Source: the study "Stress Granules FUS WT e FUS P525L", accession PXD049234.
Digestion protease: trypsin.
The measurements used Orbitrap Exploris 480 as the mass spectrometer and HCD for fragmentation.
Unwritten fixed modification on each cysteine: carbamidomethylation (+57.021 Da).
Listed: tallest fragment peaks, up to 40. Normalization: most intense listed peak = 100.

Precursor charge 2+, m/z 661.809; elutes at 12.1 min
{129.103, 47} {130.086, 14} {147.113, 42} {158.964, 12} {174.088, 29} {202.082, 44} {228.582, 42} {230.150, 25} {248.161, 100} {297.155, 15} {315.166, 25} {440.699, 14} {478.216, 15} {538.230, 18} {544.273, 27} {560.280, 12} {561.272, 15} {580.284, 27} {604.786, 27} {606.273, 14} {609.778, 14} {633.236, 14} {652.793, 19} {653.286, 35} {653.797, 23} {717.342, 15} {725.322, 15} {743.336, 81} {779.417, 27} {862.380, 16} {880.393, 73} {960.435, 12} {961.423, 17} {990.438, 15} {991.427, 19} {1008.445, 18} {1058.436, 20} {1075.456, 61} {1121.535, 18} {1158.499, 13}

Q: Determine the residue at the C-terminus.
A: Lysine, i.e. K.

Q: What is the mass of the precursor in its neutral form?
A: It comes to 1321.603 Da, via (m/z − 1.00728) × 2.

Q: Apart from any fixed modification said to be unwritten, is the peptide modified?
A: No, none to report.

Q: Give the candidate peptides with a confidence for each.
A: NSLQHHQDDTK (99%)

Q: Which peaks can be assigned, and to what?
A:
129.103  y1-18
130.086  y1-17
147.113  y1
174.088  a2
202.082  b2
230.150  y2-18
248.161  y2
297.155  b3-18
315.166  b3
440.699  y7^2
478.216  y4
538.230  b9^2
561.272  y9^2
580.284  b5
604.786  y10^2
606.273  y5
717.342  b6
725.322  y6-18
743.336  y6
862.380  y7-18
880.393  y7
960.435  b8
990.438  y8-18
991.427  y8-17
1008.445  y8
1058.436  b9-17
1075.456  b9
1121.535  y9
1158.499  b10-18

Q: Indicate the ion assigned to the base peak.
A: m/z 248.161 corresponds to y2, i.e. the last 2 residues (TK), charge 1+.

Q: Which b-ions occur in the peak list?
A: b2, b3, b5, b6, b8 and b9.